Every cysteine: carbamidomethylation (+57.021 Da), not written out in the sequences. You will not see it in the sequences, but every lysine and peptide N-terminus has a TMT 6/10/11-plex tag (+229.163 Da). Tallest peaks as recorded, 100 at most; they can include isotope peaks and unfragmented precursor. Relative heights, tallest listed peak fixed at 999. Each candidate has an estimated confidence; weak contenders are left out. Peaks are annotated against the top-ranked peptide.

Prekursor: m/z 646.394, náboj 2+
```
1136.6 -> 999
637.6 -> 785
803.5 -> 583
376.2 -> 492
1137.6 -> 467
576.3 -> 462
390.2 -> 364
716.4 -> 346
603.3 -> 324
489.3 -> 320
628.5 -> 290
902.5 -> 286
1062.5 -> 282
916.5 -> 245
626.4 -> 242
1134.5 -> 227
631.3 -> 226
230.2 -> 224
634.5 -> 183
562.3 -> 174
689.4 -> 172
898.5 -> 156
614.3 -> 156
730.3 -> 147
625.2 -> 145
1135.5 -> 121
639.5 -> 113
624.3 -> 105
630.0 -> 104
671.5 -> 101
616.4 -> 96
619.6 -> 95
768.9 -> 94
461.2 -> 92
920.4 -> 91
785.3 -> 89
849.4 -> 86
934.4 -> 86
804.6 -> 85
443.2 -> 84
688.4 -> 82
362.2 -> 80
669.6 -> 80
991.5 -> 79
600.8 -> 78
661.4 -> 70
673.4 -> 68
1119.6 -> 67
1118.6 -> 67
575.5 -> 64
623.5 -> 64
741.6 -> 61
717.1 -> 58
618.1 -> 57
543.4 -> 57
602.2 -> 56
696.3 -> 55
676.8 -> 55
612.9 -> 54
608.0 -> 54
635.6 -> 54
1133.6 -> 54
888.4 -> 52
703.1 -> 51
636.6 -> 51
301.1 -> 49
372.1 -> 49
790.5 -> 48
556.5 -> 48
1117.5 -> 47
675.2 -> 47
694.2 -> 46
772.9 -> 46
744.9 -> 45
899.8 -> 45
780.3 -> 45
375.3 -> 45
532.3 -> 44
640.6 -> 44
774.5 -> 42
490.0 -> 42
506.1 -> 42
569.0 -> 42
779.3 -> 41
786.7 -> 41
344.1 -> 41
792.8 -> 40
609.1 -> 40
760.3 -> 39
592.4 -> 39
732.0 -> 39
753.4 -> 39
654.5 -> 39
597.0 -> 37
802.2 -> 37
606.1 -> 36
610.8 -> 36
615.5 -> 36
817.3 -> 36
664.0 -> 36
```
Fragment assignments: 376.2 (y1 +K), 576.3 (y3 +SI), 689.4 (y4 +L), 803.5 (y5 +N), 902.5 (y6 +V), 390.2 (b1 +C), 603.3 (b3 +VN), 716.4 (b4 +L), 916.5 (b6 +SI), 785.3 (b5-H2O), 898.5 (b6-H2O), 362.2 (a1), 461.2 (a2), 888.4 (a6), 489.3 (b2 or y2), 637.6 (precursor-H2O²⁺), 804.6 (y5 isotope)
First choice: CVNLSIK (firm, 98%)
Mods: only the fixed ones; Theoretical neutral mass: 1290.7735 Da; Bonds covered: 5 of 6; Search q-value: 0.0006; Protein match: Gasdermin-D (GSDMD, P57764); Protein positions: 56-62; Protein's organism: Homo sapiens

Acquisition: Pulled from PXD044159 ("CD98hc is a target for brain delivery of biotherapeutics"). Species sampled: Homo sapiens. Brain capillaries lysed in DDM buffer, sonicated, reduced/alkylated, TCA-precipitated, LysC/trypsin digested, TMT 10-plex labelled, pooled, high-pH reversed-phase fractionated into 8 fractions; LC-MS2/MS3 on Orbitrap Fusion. For digestion, trypsin was used. Precursors were fragmented using CID; instrument: Orbitrap Fusion. Expect fragment mass errors of up to 0.5 m/z.